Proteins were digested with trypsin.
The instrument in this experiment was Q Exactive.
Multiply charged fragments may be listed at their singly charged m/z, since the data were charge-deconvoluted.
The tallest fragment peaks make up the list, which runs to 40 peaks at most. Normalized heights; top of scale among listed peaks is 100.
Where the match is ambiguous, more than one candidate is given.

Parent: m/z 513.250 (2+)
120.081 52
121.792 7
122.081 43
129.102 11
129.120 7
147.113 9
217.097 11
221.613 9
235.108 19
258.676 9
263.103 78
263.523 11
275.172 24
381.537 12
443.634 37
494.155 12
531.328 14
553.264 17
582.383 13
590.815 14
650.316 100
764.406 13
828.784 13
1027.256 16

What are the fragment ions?
147.113 y1 +K, 275.172 y3 +AG, 553.264 y5 +YD, 650.316 y6 +P, 263.103 b2 +FD, 129.102 y1-H2O, 235.108 a2, 120.081 Imm-F

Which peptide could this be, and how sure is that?
FDLPYDAGK (prob. 99%)